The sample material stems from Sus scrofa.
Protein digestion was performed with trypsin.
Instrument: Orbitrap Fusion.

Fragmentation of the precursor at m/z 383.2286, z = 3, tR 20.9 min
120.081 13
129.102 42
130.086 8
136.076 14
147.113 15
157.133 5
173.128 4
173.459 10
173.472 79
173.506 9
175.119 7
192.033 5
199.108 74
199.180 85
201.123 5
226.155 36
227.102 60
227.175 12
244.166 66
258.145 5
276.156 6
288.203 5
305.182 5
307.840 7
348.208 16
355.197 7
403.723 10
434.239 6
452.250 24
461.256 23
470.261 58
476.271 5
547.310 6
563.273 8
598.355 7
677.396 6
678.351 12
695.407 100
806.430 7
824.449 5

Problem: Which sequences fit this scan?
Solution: LLPEPKPEPK
Chance of being right: 99%
Other candidates: nothing close

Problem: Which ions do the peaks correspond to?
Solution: y1-H2O (129.10) | y1-NH3 (130.09) | y1 (147.11) | int(PE-CO) (199.11) | a2 (199.18) | y2-H2O (226.16) | int(PE) (227.10) | b2 (227.18) | y2 (244.17) | y8^3 (307.84) | y6^2 (348.21) | y3-H2O (355.20) | y7-H2O^2 (403.72) | y4-H2O (452.25) | y8^2 (461.26) | y4 (470.26) | y5 (598.36) | y6-H2O (677.40) | y6 (695.41) | y7 (824.45)